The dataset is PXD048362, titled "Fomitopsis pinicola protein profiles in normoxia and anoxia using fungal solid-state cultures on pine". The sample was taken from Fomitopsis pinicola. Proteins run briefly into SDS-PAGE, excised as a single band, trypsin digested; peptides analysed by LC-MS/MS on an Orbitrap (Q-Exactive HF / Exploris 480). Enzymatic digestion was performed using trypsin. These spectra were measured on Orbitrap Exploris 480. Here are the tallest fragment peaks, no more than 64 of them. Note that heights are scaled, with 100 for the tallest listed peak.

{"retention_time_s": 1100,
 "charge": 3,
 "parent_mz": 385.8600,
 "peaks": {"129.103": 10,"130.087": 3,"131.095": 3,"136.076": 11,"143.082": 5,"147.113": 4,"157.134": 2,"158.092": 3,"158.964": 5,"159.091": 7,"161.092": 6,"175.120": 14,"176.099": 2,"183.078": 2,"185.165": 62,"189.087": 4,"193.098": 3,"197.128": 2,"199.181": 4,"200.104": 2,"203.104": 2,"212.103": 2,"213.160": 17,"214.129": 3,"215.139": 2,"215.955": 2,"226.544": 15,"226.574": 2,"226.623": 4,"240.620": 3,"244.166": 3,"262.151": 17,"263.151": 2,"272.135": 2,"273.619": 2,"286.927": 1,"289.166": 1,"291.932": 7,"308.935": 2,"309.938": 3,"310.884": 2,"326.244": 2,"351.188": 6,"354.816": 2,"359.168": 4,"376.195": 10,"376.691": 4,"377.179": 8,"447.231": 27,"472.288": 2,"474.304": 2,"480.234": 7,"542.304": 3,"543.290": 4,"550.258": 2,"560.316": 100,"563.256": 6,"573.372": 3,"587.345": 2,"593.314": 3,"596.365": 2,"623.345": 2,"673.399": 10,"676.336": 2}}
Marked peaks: 175.120: y1 +R; 262.151: y2 +S; 377.179: y3 +D; 563.256: y4 +W; 676.336: y5 +L; 214.129: b2 +GR; 351.188: b3 +H; 176.099: b3 2+; 480.234: b4 +E; 240.620: b4 2+; 593.314: b5 +L; 158.092: y1-NH3; 359.168: y3-H2O; 273.619: y4-NH3 2+; 159.091: imm. W
Call: GRHELWDSR, probability 99%
Modifications: none
Monoisotopic mass: 1154.5581 Da
Precursor mass error: +0.1 ppm
Matched intensity: 19%
Backbone bonds with an ion: 7 of 8
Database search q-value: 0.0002
Protein: 1,4-alpha-glucan-branching enzyme (FOMPIDRAFT_61895, S8F0M0)
Location: 300-308
Residues whose order the peaks leave open: G1-R2